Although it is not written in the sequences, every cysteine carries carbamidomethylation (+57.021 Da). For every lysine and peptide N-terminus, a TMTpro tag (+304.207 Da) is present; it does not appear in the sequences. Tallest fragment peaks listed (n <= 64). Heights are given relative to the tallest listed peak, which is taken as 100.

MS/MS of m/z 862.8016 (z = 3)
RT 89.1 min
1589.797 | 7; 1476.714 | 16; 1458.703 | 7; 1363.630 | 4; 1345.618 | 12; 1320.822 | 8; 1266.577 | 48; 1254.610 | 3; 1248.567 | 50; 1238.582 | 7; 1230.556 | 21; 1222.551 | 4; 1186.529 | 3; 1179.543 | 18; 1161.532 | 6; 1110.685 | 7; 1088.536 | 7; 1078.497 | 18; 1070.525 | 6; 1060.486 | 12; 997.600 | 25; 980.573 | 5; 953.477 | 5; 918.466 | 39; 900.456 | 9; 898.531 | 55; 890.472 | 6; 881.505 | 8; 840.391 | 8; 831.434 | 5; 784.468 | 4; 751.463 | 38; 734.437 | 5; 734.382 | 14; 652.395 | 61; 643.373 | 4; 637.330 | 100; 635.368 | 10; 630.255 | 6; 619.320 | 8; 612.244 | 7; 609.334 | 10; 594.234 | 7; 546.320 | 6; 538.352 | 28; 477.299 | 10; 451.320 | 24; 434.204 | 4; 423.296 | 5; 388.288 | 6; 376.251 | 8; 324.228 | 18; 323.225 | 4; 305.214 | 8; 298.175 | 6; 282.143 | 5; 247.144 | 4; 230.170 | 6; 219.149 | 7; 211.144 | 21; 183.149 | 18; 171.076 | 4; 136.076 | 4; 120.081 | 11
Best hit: ATCPPSCTSPLLVFVNSK (99%)
Mods: only the fixed ones | Precursor mass error: -0.5 ppm
Fragment assignments: 451.320 y1+ +K | 538.352 y2+ +S | 652.395 y3+ +N | 751.463 y4+ +V | 898.531 y5+ +F | 997.600 y6+ +V | 1110.685 y7+ +L | 1320.822 y9+ +PL | 376.251 b1+ +A | 477.299 b2+ +T | 637.330 b3+ +C | 734.382 b4+ +P | 831.434 b5+ +P | 918.466 b6+ +S | 1078.497 b7+ +C | 1179.543 b8+ +T | 1266.577 b9+ +S | 1363.630 b10+ +P | 1476.714 b11+ +L | 1589.797 b12+ +L | 635.368 y3-NH3+ | 734.437 y4-NH3+ | 881.505 y5-NH3+ | 980.573 y6-NH3+ | 619.320 b3-H2O+ | 900.456 b6-H2O+ | 1060.486 b7-H2O+ | 1161.532 b8-H2O+ | 1248.567 b9-H2O+ | 1345.618 b10-H2O+ | 1458.703 b11-H2O+ | 609.334 a3+ | 890.472 a6+ | 1238.582 a9+ | 183.149 int PL-CO | 211.144 int PL | 219.149 int VF-CO | 247.144 int VF | 282.143 int PPS | 298.175 int SPL | 324.228 int PLL | 423.296 int PLLV | 630.255 int PPSCTS | 120.081 imm F | 305.214 tag ion

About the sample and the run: Organism of origin: Rattus norvegicus. Sample details: material: hippocampus; time: young adult (8 weeks old at start); tmt mix: ethanol gavage and water gavage rats; fraction: 18. Digestion enzyme: trypsin. Mass spectrometer: Q Exactive HF.